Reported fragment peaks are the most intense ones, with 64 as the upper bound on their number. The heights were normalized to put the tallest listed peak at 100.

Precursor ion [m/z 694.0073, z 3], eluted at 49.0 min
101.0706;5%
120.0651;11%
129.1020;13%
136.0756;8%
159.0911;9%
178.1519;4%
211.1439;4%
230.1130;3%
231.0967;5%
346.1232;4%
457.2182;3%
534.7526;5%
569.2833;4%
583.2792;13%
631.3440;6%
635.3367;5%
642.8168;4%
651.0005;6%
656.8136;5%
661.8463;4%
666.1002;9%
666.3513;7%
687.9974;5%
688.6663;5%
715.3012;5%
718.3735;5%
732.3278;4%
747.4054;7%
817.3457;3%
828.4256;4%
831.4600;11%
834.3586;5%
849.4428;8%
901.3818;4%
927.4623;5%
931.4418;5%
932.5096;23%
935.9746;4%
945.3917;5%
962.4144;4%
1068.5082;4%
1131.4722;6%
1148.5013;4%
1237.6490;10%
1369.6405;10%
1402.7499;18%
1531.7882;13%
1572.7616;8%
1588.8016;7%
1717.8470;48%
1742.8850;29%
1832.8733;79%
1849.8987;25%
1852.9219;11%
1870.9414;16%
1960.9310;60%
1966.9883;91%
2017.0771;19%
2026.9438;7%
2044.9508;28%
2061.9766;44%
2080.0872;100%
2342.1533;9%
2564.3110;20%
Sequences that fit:
- YPKEISLTWQREGEDQT: 0.99
Molecular formula: C91H138N24O32
Calculated mass: 2078.9909 Da
Matched intensity: 38%
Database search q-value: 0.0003
Measured neutral mass: 2079.000 Da
Order taken from the database: Y1-I5
Assignments:
b15	1832.8733
b16	1960.9310
b14	1717.8470
b8	932.5096
b11	1402.7499
b12	1531.7882
b7	831.4600
y1	120.0651
Imm-W	159.0911
Imm-Y	136.0756
b13	1588.8016
y9-NH3	1131.4722
b5	631.3440
y2-NH3	231.0967
y8-NH3	945.3917
y7	834.3586
precursor-H2O+++	687.9974
b6	718.3735
Imm-Q	101.0706
y8	962.4144
y3-NH3	346.1232
y9	1148.5013
y2-H2O	230.1130

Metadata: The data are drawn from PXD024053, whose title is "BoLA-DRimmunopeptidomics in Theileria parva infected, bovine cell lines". Origin (species): Bos taurus. Measurement was carried out with no protease digestion.